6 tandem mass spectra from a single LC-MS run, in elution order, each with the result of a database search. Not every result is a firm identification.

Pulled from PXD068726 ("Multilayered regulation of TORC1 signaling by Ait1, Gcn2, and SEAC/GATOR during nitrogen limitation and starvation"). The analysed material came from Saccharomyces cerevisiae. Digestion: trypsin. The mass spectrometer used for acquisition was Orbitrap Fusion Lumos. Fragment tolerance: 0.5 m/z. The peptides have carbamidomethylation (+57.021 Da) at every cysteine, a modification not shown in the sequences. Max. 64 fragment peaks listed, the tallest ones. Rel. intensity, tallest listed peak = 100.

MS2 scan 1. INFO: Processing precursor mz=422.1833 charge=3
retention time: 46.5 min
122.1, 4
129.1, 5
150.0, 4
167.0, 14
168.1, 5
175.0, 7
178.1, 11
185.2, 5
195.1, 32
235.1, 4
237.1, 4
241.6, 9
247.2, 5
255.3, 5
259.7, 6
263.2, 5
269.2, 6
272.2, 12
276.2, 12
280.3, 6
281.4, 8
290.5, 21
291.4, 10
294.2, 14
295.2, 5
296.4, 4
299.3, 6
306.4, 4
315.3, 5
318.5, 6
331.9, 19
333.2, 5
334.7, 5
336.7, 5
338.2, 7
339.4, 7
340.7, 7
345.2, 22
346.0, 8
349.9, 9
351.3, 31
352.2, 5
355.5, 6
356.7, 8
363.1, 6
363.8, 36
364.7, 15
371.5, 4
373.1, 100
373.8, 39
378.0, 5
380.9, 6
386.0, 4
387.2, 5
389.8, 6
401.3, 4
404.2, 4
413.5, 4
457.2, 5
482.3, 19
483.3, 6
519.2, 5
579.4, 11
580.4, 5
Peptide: GHVLT[+79.9663]PHS[+79.9663]TR
Chance of being right: 90%
Other contenders: GHVLT[+79.9663]PHST[+79.9663]R (5%)
PTMs: phosphorylation on T5 and phosphorylation on S8 | Precursor mass error: +9.3 ppm | Share of listed intensity explained: 24% | Species: Saccharomyces cerevisiae | Measured neutral mass: 1263.528 Da
Fragment annotation, taking the likeliest candidate:
122.1, 4 unknown
129.1, 5 unknown
150.0, 4 unknown
167.0, 14 a_2
168.1, 5 unknown
175.0, 7 y_1
178.1, 11 unknown
185.2, 5 unknown
195.1, 32 b_2
235.1, 4 unknown
237.1, 4 unknown
241.6, 9 y_4-H3PO4^2+
247.2, 5 unknown
255.3, 5 unknown
259.7, 6 unknown
263.2, 5 unknown
269.2, 6 unknown
272.2, 12 unknown
276.2, 12 y_2
280.3, 6 unknown
281.4, 8 unknown
290.5, 21 y_5-H3PO4^2+ or y_4^2+
291.4, 10 unknown
294.2, 14 b_3 or b_6-H3PO4^2+
295.2, 5 unknown
296.4, 4 unknown
299.3, 6 unknown
306.4, 4 unknown
315.3, 5 unknown
318.5, 6 unknown
331.9, 19 unknown
333.2, 5 unknown
334.7, 5 unknown
336.7, 5 unknown
338.2, 7 unknown
339.4, 7 unknown
340.7, 7 unknown
345.2, 22 y_3-H3PO4
346.0, 8 unknown
349.9, 9 unknown
351.3, 31 unknown
352.2, 5 unknown
355.5, 6 unknown
356.7, 8 unknown
363.1, 6 unknown
363.8, 36 unknown
364.7, 15 unknown
371.5, 4 unknown
373.1, 100 unknown
373.8, 39 unknown
378.0, 5 unknown
380.9, 6 unknown
386.0, 4 unknown
387.2, 5 unknown
389.8, 6 unknown
401.3, 4 unknown
404.2, 4 unknown
413.5, 4 unknown
457.2, 5 unknown
482.3, 19 y_4-H3PO4
483.3, 6 y_4-H3PO4 13C
519.2, 5 unknown
579.4, 11 y_5-H3PO4
580.4, 5 unknown

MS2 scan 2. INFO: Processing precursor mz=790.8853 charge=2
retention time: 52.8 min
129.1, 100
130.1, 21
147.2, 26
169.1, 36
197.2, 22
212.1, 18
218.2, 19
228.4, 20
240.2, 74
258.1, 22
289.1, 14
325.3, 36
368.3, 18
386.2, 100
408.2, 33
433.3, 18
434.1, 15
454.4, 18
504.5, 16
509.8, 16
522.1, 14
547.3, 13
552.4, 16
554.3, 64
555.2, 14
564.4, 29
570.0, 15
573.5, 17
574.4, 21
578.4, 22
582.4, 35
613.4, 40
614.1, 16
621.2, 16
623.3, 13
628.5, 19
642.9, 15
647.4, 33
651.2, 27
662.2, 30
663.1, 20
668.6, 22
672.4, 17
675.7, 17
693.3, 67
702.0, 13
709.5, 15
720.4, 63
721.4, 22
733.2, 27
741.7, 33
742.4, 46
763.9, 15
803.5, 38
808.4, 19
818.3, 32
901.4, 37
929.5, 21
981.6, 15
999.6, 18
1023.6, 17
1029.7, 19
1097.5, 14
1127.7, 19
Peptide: KEPVKT[+79.9663]PS[+79.9663]PAPAAK
Chance of being right: 99%
PTMs: phosphorylation on T6 and phosphorylation on S8 | Precursor mass error: +9.4 ppm | Share of listed intensity explained: 47% | Species: Saccharomyces cerevisiae | Measured neutral mass: 1579.756 Da
Fragment annotation:
129.1, 100 y_1-H2O
130.1, 21 unknown
147.2, 26 y_1
169.1, 36 unknown
197.2, 22 unknown
212.1, 18 unknown
218.2, 19 y_2
228.4, 20 unknown
240.2, 74 b_2-H2O
258.1, 22 b_2
289.1, 14 y_3
325.3, 36 unknown
368.3, 18 unknown
386.2, 100 y_4
408.2, 33 unknown
433.3, 18 unknown
434.1, 15 unknown
454.4, 18 unknown
504.5, 16 unknown
509.8, 16 unknown
522.1, 14 unknown
547.3, 13 unknown
552.4, 16 unknown
554.3, 64 y_6
555.2, 14 y_6 13C
564.4, 29 b_5-H2O or y_10^2+
570.0, 15 unknown
573.5, 17 unknown
574.4, 21 unknown
578.4, 22 unknown
582.4, 35 b_5
613.4, 40 y_12-H3PO4^2+
614.1, 16 unknown
621.2, 16 unknown
623.3, 13 y_7-H3PO4
628.5, 19 unknown
642.9, 15 unknown
647.4, 33 unknown
651.2, 27 unknown
662.2, 30 y_12^2+
663.1, 20 unknown
668.6, 22 unknown
672.4, 17 unknown
675.7, 17 unknown
693.3, 67 unknown
702.0, 13 unknown
709.5, 15 unknown
720.4, 63 y_8-H3PO4
721.4, 22 y_7
733.2, 27 unknown
741.7, 33 unknown
742.4, 46 precursor-H3PO4^2+
763.9, 15 unknown
803.5, 38 unknown
808.4, 19 unknown
818.3, 32 y_8
901.4, 37 y_9-H3PO4
929.5, 21 b_8-H3PO4
981.6, 15 unknown
999.6, 18 unknown
1023.6, 17 unknown
1029.7, 19 unknown
1097.5, 14 b_10-H3PO4
1127.7, 19 unknown

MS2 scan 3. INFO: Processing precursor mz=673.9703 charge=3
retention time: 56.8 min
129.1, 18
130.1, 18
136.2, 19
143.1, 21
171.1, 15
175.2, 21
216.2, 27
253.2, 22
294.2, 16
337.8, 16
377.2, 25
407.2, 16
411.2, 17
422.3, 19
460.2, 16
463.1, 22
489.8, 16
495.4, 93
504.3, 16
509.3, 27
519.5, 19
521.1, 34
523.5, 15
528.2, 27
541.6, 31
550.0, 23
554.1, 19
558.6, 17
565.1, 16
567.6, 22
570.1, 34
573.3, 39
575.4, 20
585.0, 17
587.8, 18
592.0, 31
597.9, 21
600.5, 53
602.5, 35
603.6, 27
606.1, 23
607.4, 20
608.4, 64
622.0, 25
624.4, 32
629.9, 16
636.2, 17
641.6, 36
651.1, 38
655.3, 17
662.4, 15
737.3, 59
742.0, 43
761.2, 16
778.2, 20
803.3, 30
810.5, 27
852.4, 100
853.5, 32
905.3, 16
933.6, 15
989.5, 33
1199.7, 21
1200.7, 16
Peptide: NTSHS[+79.9663]ITPIHDESTSASR
Chance of being right: 70%
Other contenders: NTS[+79.9663]HSITPIHDESTSASR (15%); NTSHSIT[+79.9663]PIHDESTSASR (10%)
Species: Saccharomyces cerevisiae | Measured neutral mass: 2018.889 Da
Fragment annotation, taking the likeliest candidate:
129.1, 18 unknown
130.1, 18 unknown
136.2, 19 unknown
143.1, 21 unknown
171.1, 15 unknown
175.2, 21 y_1
216.2, 27 b_2
253.2, 22 unknown
294.2, 16 unknown
337.8, 16 unknown
377.2, 25 unknown
407.2, 16 unknown
411.2, 17 b_7^2+ or b_8-H3PO4^2+
422.3, 19 b_4-H2O
460.2, 16 unknown
463.1, 22 unknown
489.8, 16 unknown
495.4, 93 y_9^2+
504.3, 16 y_5-NH3
509.3, 27 b_5-H3PO4
519.5, 19 unknown
521.1, 34 y_5
523.5, 15 unknown
528.2, 27 unknown
541.6, 31 unknown
550.0, 23 unknown
554.1, 19 unknown
558.6, 17 unknown
565.1, 16 unknown
567.6, 22 unknown
570.1, 34 unknown
573.3, 39 y_15^3+
575.4, 20 unknown
585.0, 17 b_10^2+
587.8, 18 unknown
592.0, 31 unknown
597.9, 21 unknown
600.5, 53 y_11^2+
602.5, 35 y_16^3+
603.6, 27 unknown
606.1, 23 unknown
607.4, 20 b_5
608.4, 64 y_6
622.0, 25 unknown
624.4, 32 unknown
629.9, 16 unknown
636.2, 17 y_17^3+
641.6, 36 precursor-H3PO4^3+
651.1, 38 y_12^2+
655.3, 17 unknown
662.4, 15 unknown
737.3, 59 y_7
742.0, 43 y_14-H3PO4^2+ or b_13-NH3^2+
761.2, 16 unknown
778.2, 20 unknown
803.3, 30 unknown
810.5, 27 y_15-H3PO4^2+
852.4, 100 y_8
853.5, 32 y_8 13C
905.3, 16 unknown
933.6, 15 b_9-H3PO4
989.5, 33 y_9
1199.7, 21 y_11
1200.7, 16 y_11 13C

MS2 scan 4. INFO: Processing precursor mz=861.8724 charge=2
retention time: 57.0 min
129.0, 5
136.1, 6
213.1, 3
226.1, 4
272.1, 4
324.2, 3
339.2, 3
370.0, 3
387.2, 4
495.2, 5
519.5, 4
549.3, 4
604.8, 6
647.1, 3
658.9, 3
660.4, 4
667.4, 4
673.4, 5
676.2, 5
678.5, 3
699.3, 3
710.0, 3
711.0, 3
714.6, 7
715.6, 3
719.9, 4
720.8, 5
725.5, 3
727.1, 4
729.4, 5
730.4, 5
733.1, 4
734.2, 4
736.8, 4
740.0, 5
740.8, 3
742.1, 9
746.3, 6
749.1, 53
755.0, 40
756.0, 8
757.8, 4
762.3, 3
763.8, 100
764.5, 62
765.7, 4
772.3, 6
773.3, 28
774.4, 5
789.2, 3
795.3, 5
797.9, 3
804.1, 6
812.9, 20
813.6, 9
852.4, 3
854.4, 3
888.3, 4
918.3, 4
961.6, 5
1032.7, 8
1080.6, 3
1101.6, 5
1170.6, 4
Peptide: S[+79.9663]RISS[+79.9663]ASTPQTSQGR
Chance of being right: 45%
Other contenders: S[+79.9663]RIS[+79.9663]SASTPQTSQGR (40%); S[+79.9663]RISSAST[+79.9663]PQTSQGR (10%)
Species: Saccharomyces cerevisiae | Measured neutral mass: 1721.730 Da
Fragment annotation, taking the likeliest candidate:
129.0, 5 unknown
136.1, 6 unknown
213.1, 3 unknown
226.1, 4 b_2-H3PO4
272.1, 4 unknown
324.2, 3 b_2
339.2, 3 b_3-H3PO4
370.0, 3 unknown
387.2, 4 unknown
495.2, 5 unknown
519.5, 4 unknown
549.3, 4 unknown
604.8, 6 unknown
647.1, 3 unknown
658.9, 3 unknown
660.4, 4 unknown
667.4, 4 unknown
673.4, 5 unknown
676.2, 5 y_6
678.5, 3 unknown
699.3, 3 unknown
710.0, 3 unknown
711.0, 3 unknown
714.6, 7 unknown
715.6, 3 unknown
719.9, 4 unknown
720.8, 5 unknown
725.5, 3 unknown
727.1, 4 unknown
729.4, 5 unknown
730.4, 5 unknown
733.1, 4 unknown
734.2, 4 a_6
736.8, 4 unknown
740.0, 5 unknown
740.8, 3 unknown
742.1, 9 unknown
746.3, 6 unknown
749.1, 53 unknown
755.0, 40 unknown
756.0, 8 unknown
757.8, 4 unknown
762.3, 3 b_6
763.8, 100 unknown
764.5, 62 unknown
765.7, 4 unknown
772.3, 6 unknown
773.3, 28 y_7
774.4, 5 y_7 13C
789.2, 3 unknown
795.3, 5 unknown
797.9, 3 unknown
804.1, 6 unknown
812.9, 20 precursor-H3PO4^2+
813.6, 9 unknown
852.4, 3 b_8-H3PO4
854.4, 3 unknown
888.3, 4 unknown
918.3, 4 unknown
961.6, 5 y_9
1032.7, 8 unknown
1080.6, 3 unknown
1101.6, 5 y_11-H3PO4
1170.6, 4 unknown

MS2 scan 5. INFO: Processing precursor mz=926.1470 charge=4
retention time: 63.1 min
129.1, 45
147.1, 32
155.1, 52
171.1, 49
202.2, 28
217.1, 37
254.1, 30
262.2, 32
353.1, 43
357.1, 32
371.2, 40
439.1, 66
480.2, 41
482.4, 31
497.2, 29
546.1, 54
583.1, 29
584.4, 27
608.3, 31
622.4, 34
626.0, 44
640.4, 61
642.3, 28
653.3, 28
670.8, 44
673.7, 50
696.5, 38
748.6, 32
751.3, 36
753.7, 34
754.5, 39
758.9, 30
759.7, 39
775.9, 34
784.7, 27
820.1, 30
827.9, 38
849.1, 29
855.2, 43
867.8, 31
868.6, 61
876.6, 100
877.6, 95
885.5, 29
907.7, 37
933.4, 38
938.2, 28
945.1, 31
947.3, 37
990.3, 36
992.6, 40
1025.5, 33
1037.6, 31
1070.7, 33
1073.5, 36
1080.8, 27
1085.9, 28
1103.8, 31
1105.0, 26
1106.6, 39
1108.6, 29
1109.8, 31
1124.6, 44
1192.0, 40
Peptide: TDPGVNELEHNSSNLNNSNSGT[+79.9663]PHNHNQNQHTN
Chance of being right: 30%
Other contenders: TDPGVNELEHNSSNLNNSNS[+79.9663]GTPHNHNQNQHTN (25%); TDPGVNELEHNSSNLNNS[+79.9663]NSGTPHNHNQNQHTN (15%); TDPGVNELEHNS[+79.9663]SNLNNSNSGTPHNHNQNQHTN (10%)
Measured neutral mass: 3700.559 Da
Fragment annotation, taking the likeliest candidate:
129.1, 45 unknown
147.1, 32 unknown
155.1, 52 unknown
171.1, 49 unknown
202.2, 28 unknown
217.1, 37 b_2
254.1, 30 unknown
262.2, 32 unknown
353.1, 43 unknown
357.1, 32 unknown
371.2, 40 y_3 or b_4
439.1, 66 unknown
480.2, 41 unknown
482.4, 31 unknown
497.2, 29 y_8^2+
546.1, 54 unknown
583.1, 29 unknown
584.4, 27 b_6
608.3, 31 unknown
622.4, 34 unknown
626.0, 44 unknown
640.4, 61 unknown
642.3, 28 unknown
653.3, 28 unknown
670.8, 44 unknown
673.7, 50 unknown
696.5, 38 unknown
748.6, 32 unknown
751.3, 36 unknown
753.7, 34 unknown
754.5, 39 unknown
758.9, 30 unknown
759.7, 39 unknown
775.9, 34 unknown
784.7, 27 y_14-H3PO4^2+
820.1, 30 unknown
827.9, 38 unknown
849.1, 29 unknown
855.2, 43 y_7
867.8, 31 unknown
868.6, 61 unknown
876.6, 100 unknown
877.6, 95 unknown
885.5, 29 unknown
907.7, 37 unknown
933.4, 38 unknown
938.2, 28 unknown
945.1, 31 unknown
947.3, 37 unknown
990.3, 36 unknown
992.6, 40 y_8
1025.5, 33 unknown
1037.6, 31 unknown
1070.7, 33 unknown
1073.5, 36 unknown
1080.8, 27 unknown
1085.9, 28 unknown
1103.8, 31 unknown
1105.0, 26 unknown
1106.6, 39 y_9
1108.6, 29 unknown
1109.8, 31 unknown
1124.6, 44 unknown
1192.0, 40 unknown

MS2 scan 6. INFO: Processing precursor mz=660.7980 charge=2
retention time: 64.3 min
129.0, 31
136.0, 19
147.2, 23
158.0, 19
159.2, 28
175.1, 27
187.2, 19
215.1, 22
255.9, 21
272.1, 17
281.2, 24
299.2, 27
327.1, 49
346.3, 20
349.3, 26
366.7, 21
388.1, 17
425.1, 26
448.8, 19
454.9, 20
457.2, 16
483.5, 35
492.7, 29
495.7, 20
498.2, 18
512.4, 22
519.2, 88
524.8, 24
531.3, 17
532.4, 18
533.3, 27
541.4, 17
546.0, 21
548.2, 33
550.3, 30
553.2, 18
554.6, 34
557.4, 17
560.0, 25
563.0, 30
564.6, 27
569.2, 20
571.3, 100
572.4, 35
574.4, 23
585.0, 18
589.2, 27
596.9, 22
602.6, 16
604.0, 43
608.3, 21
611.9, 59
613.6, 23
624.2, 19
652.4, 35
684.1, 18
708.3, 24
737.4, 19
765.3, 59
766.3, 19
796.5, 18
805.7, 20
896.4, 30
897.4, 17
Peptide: SVS[+79.9663]AMGHPAVER
Chance of being right: 95%
PTMs: phosphorylation on S3 | Precursor mass error: +9.2 ppm | Share of listed intensity explained: 29% | Species: Saccharomyces cerevisiae | Measured neutral mass: 1319.581 Da
Fragment annotation:
129.0, 31 unknown
136.0, 19 unknown
147.2, 23 unknown
158.0, 19 unknown
159.2, 28 unknown
175.1, 27 y_1
187.2, 19 b_2
215.1, 22 unknown
255.9, 21 unknown
272.1, 17 unknown
281.2, 24 unknown
299.2, 27 unknown
327.1, 49 b_4-H3PO4
346.3, 20 unknown
349.3, 26 unknown
366.7, 21 unknown
388.1, 17 unknown
425.1, 26 b_4
448.8, 19 y_8^2+
454.9, 20 unknown
457.2, 16 y_4-NH3
483.5, 35 unknown
492.7, 29 unknown
495.7, 20 unknown
498.2, 18 unknown
512.4, 22 unknown
519.2, 88 unknown
524.8, 24 unknown
531.3, 17 unknown
532.4, 18 unknown
533.3, 27 unknown
541.4, 17 unknown
546.0, 21 unknown
548.2, 33 unknown
550.3, 30 unknown
553.2, 18 unknown
554.6, 34 unknown
557.4, 17 unknown
560.0, 25 unknown
563.0, 30 unknown
564.6, 27 unknown
569.2, 20 unknown
571.3, 100 y_5
572.4, 35 y_5 13C
574.4, 23 unknown
585.0, 18 unknown
589.2, 27 unknown
596.9, 22 unknown
602.6, 16 unknown
604.0, 43 unknown
608.3, 21 unknown
611.9, 59 precursor-H3PO4^2+
613.6, 23 unknown
624.2, 19 unknown
652.4, 35 unknown
684.1, 18 unknown
708.3, 24 y_6
737.4, 19 unknown
765.3, 59 y_7
766.3, 19 y_7 13C
796.5, 18 unknown
805.7, 20 unknown
896.4, 30 y_8
897.4, 17 y_8 13C